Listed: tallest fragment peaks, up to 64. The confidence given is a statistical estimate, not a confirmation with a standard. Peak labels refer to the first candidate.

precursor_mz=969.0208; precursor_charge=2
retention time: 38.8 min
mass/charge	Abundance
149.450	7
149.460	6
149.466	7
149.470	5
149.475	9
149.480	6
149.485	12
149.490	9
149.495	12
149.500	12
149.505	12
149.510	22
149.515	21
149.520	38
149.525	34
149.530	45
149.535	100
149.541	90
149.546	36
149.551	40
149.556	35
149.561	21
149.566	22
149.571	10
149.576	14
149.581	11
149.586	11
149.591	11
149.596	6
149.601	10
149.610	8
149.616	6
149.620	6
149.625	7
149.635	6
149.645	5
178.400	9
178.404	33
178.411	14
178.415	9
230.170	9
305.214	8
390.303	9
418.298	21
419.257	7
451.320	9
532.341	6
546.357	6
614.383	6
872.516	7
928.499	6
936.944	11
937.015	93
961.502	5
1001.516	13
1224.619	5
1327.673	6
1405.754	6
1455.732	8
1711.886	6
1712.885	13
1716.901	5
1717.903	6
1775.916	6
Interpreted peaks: {"y8+": 1001.516, "b1+ +[TMTpro]-L": 418.298, "b2+ +Q": 546.357, "y12-CH4SO+": 1327.673, "y13-CH4SO+": 1455.732, "b6-CH4SO+": 872.516, "a1+": 390.303, "precursor-CH4SO++": 937.015, "tag ion": 305.214}
Peptide call: [TMTpro]-LQSGM[Oxidation]VPNQYNPLR
Probability: 0.60

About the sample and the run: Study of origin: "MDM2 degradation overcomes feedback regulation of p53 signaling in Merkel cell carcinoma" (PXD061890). Sample organism: Homo sapiens. Enzyme: trypsin. For these measurements the instrument was Orbitrap Fusion Lumos and fragmentation was done by HCD.